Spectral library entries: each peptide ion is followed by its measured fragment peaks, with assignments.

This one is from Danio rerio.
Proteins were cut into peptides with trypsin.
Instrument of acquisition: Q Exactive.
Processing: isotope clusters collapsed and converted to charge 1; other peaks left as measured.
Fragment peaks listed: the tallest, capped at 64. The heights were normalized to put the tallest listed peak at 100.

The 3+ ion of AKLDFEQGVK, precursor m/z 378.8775
#1 101.071; 6 (imm. Q)
#2 102.055; 16 (imm. E)
#3 110.072; 9
#4 120.081; 48 (imm. F)
#5 129.066; 6
#6 129.102; 100 (y1-H2O+)
#7 130.050; 5
#8 130.086; 25 (y1-NH3+)
#9 131.118; 3
#10 136.076; 10
#11 143.094; 8
#12 143.118; 3
#13 147.113; 43 (y1+)
#14 157.097; 17
#15 157.133; 4
#16 168.077; 4
#17 169.133; 10
#18 175.119; 12
#19 180.063; 6
#20 183.113; 4 (b2-NH3+)
#21 183.149; 4
#22 185.164; 3
#23 197.128; 5
#24 199.180; 20
#25 200.139; 6 (b2+)
#26 201.123; 7
#27 211.144; 3
#28 213.032; 4
#29 225.159; 3
#30 227.175; 5
#31 229.120; 6
#32 235.108; 4
#33 240.097; 3
#34 242.150; 3
#35 246.156; 18
#36 246.181; 5 (y2+)
#37 260.197; 15
#38 270.180; 8
#39 274.165; 3
#40 285.157; 5 (internal QGV)
#41 297.119; 2
#42 301.186; 3
#43 303.203; 12 (y3+)
#44 310.176; 4
#45 375.197; 20
#46 383.191; 9
#47 385.206; 5
#48 407.228; 3
#49 413.250; 3 (y4-H2O+)
#50 414.233; 14 (y4-NH3+)
#51 428.251; 8 (b4+)
#52 431.262; 5 (y4+)
#53 446.260; 3
#54 488.282; 33
#55 525.267; 6
#56 532.274; 3
#57 542.292; 7 (y5-H2O+)
#58 545.328; 6
#59 575.317; 5 (b5+)
#60 601.366; 42
#61 612.343; 3
#62 642.382; 23
#63 644.384; 3
#64 669.364; 4
Match probability: 0.99

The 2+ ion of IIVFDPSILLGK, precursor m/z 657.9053
#1 101.072; 8
#2 102.056; 6
#3 110.072; 15
#4 120.081; 54 (imm. F)
#5 129.066; 8
#6 129.102; 19 (y1-H2O+)
#7 130.065; 16
#8 130.086; 9 (y1-NH3+)
#9 136.076; 20
#10 141.102; 5
#11 143.118; 4 (internal LG-CO)
#12 147.112; 13 (y1+)
#13 157.097; 4 (internal PS-CO)
#14 159.091; 20
#15 169.097; 6
#16 171.113; 5 (internal LG)
#17 175.119; 4
#18 185.092; 7 (internal PS)
#19 185.165; 21 (internal IV-CO)
#20 186.123; 7 (y2-H2O+)
#21 187.108; 12 (y2-NH3+)
#22 199.180; 100 (a2+)
#23 201.123; 8 (internal SI)
#24 204.135; 8 (y2+)
#25 207.113; 6
#26 213.159; 10 (internal IV)
#27 219.149; 14 (internal VF-CO)
#28 227.175; 75 (b2+)
#29 229.117; 6
#30 244.093; 11
#31 247.144; 5 (internal VF)
#32 256.162; 4
#33 280.165; 5 (internal PSI-H2O)
#34 294.181; 4
#35 298.177; 9 (internal PSI)
#36 315.129; 6
#37 317.218; 10 (y3+)
#38 326.244; 8 (b3+)
#39 342.129; 5
#40 362.173; 6 (internal VFD)
#41 411.259; 9 (internal PSIL)
#42 430.303; 12 (y4+)
#43 441.197; 4
#44 457.244; 4
#45 485.265; 4
#46 524.343; 3 (internal PSILL)
#47 526.288; 7
#48 629.290; 9
#49 673.359; 6
#50 690.410; 4
#51 727.469; 57 (y7+)
#52 772.417; 7 (b7+)
#53 786.431; 6
#54 842.498; 12 (y8+)
#55 843.487; 5
#56 863.386; 8
#57 885.497; 4 (b8+)
#58 916.501; 4
#59 989.563; 31 (y9+)
#60 1088.636; 41 (y10+)
#61 1176.510; 11
#62 1323.544; 7
#63 1576.789; 4
#64 1945.025; 10
Match probability: 0.99

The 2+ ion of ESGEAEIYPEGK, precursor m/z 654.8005
#1 102.055; 23 (a1+)
#2 110.072; 3
#3 120.081; 3
#4 126.055; 4
#5 127.087; 5
#6 129.102; 11 (y1-H2O+)
#7 130.050; 4
#8 130.086; 5 (y1-NH3+)
#9 136.076; 8 (imm. Y)
#10 147.113; 10 (y1+)
#11 155.081; 8
#12 159.076; 4 (internal GE-CO)
#13 170.045; 4
#14 171.076; 8
#15 173.092; 2 (internal EA-CO)
#16 181.061; 9
#17 187.071; 39 (internal GE)
#18 189.087; 11 (a2+)
#19 199.071; 10 (b2-H2O+)
#20 199.107; 4 (internal PE-CO)
#21 201.087; 16 (internal EA)
#22 204.134; 25 (y2+)
#23 210.087; 5
#24 212.103; 2
#25 213.032; 2
#26 217.081; 6 (b2+)
#27 227.102; 8 (internal PE)
#28 240.098; 3 (internal GEA-H2O)
#29 243.134; 3 (internal EI)
#30 244.165; 8
#31 256.093; 5 (b3-H2O+)
#32 258.108; 16 (internal GEA)
#33 261.125; 3 (internal YP)
#34 274.103; 8 (b3+)
#35 284.124; 4 (internal PEG)
#36 302.135; 4
#37 314.170; 4 (internal AEI)
#38 315.167; 5 (y3-H2O+)
#39 333.176; 3 (y3+)
#40 341.218; 3
#41 357.140; 5
#42 385.136; 14 (b4-H2O+)
#43 390.166; 3 (internal YPE)
#44 410.167; 4
#45 412.220; 7 (y4-H2O+)
#46 430.229; 100 (y4+)
#47 438.161; 5
#48 456.171; 13 (b5-H2O+)
#49 465.200; 3
#50 474.183; 3 (b5+)
#51 524.751; 6
#52 544.318; 2
#53 567.201; 4
#54 575.282; 5 (y5-H2O+)
#55 585.212; 9 (b6-H2O+)
#56 593.292; 41 (y5+)
#57 706.375; 17 (y6+)
#58 828.424; 2
#59 835.420; 19 (y7+)
#60 906.458; 26 (y8+)
#61 1053.529; 4
#62 1077.513; 5
#63 1092.509; 6 (y10+)
#64 1306.658; 7
Match probability: 0.99

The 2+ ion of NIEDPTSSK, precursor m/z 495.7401
#1 102.055; 6 (imm. E)
#2 110.072; 28
#3 120.081; 8
#4 129.066; 11
#5 129.102; 28 (y1-H2O+)
#6 130.086; 10 (y1-NH3+)
#7 133.043; 4
#8 136.076; 7
#9 141.102; 10
#10 147.076; 3
#11 147.113; 23 (y1+)
#12 155.118; 14
#13 157.061; 12
#14 159.076; 3
#15 169.098; 3
#16 171.112; 7
#17 173.129; 3
#18 175.053; 5
#19 175.072; 5
#20 175.119; 15
#21 183.113; 17
#22 185.164; 3
#23 186.123; 6
#24 199.108; 6
#25 200.139; 100 (a2+)
#26 201.123; 10
#27 212.103; 3
#28 213.087; 4
#29 218.150; 7
#30 220.075; 22
#31 228.134; 11 (b2+)
#32 234.145; 6 (y2+)
#33 240.098; 6
#34 248.069; 8
#35 257.141; 7
#36 260.143; 3 (y5++)
#37 261.156; 3
#38 268.130; 3
#39 285.136; 11
#40 304.163; 4
#41 321.177; 8 (y3+)
#42 336.196; 3
#43 336.709; 3
#44 357.176; 3 (b3+)
#45 403.235; 4
#46 416.262; 5
#47 486.743; 3
#48 501.265; 3 (y5-H2O+)
#49 519.276; 56 (y5+)
#50 545.300; 7
#51 571.280; 3
#52 634.304; 11 (y6+)
#53 635.295; 8
#54 646.351; 11
#55 671.375; 6
#56 716.328; 3
#57 743.403; 62
#58 745.330; 12 (y7-H2O+)
#59 763.344; 45 (y7+)
#60 874.472; 5
#61 886.411; 7
#62 886.417; 4
#63 956.425; 7
#64 989.497; 36
Match probability: 0.99

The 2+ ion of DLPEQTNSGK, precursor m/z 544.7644
#1 100.076; 11
#2 101.071; 5 (imm. Q)
#3 102.055; 6 (imm. E)
#4 110.072; 12
#5 129.067; 4
#6 129.102; 40 (y1-H2O+)
#7 130.050; 5
#8 130.086; 20 (y1-NH3+)
#9 133.076; 4
#10 136.076; 7
#11 141.065; 6
#12 141.102; 5
#13 145.097; 15
#14 147.077; 8
#15 147.113; 41 (y1+)
#16 155.081; 9
#17 159.077; 4
#18 165.066; 5
#19 169.097; 5
#20 171.077; 5
#21 171.113; 5
#22 173.092; 24
#23 173.129; 4
#24 175.119; 8
#25 183.077; 10
#26 183.112; 4
#27 185.165; 5
#28 186.087; 17
#29 187.108; 9 (y2-NH3+)
#30 189.087; 5
#31 195.077; 4
#32 199.108; 12 (internal PE-CO)
#33 201.123; 55 (a2+)
#34 204.134; 4 (y2+)
#35 217.082; 5
#36 218.149; 3
#37 227.068; 3
#38 227.102; 11 (internal PE)
#39 228.133; 3
#40 229.117; 4 (b2+)
#41 234.145; 6
#42 246.181; 8
#43 256.128; 3
#44 262.141; 7
#45 284.125; 3
#46 285.156; 13
#47 317.183; 5
#48 355.162; 5 (internal PEQ)
#49 424.376; 5
#50 444.705; 5
#51 478.292; 5
#52 504.260; 3
#53 506.256; 5 (y5+)
#54 601.279; 4
#55 617.290; 7 (y6-NH3+)
#56 619.289; 10
#57 634.313; 8 (y6+)
#58 690.322; 3
#59 694.310; 4
#60 745.341; 5 (y7-H2O+)
#61 748.327; 14
#62 763.356; 13 (y7+)
#63 842.392; 9 (y8-H2O+)
#64 860.413; 100 (y8+)
Match probability: 0.99

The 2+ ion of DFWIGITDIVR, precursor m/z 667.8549
#1 101.071; 2
#2 110.072; 4
#3 120.081; 13 (imm. F)
#4 129.102; 2
#5 130.065; 3
#6 130.086; 2
#7 132.081; 3
#8 136.076; 3
#9 143.118; 3 (internal IG-CO)
#10 147.113; 3
#11 155.082; 2
#12 159.092; 100 (imm. W)
#13 166.050; 2
#14 171.113; 3 (internal IG)
#15 175.119; 12 (y1+)
#16 183.076; 11
#17 185.165; 2
#18 187.087; 4
#19 199.180; 12
#20 200.103; 26
#21 201.123; 4 (internal DI-CO)
#22 214.086; 2
#23 227.175; 12
#24 229.117; 2 (internal DI)
#25 234.145; 3
#26 235.107; 19 (a2+)
#27 243.134; 2
#28 255.150; 4
#29 263.103; 8 (b2+)
#30 268.164; 3
#31 272.176; 11
#32 274.187; 2 (y2+)
#33 276.167; 2
#34 326.245; 2
#35 328.186; 2 (internal DIV)
#36 334.156; 2 (internal FW)
#37 359.028; 4
#38 381.211; 5
#39 387.188; 2 (internal GITD)
#40 387.270; 9 (y3+)
#41 404.159; 3
#42 435.271; 2
#43 449.181; 18 (b3+)
#44 494.297; 2
#45 500.271; 2
#46 502.296; 4 (y4+)
#47 528.271; 2
#48 565.338; 3
#49 603.343; 11 (y5+)
#50 619.277; 2
#51 694.373; 4
#52 716.431; 9 (y6+)
#53 773.450; 95 (y7+)
#54 807.464; 7
#55 886.535; 38 (y8+)
#56 906.522; 2
#57 938.418; 9
#58 966.515; 4
#59 1009.452; 12
#60 1021.552; 7
#61 1072.612; 6 (y9+)
#62 1073.599; 3
#63 1108.530; 12
#64 1134.633; 7
Match probability: 0.90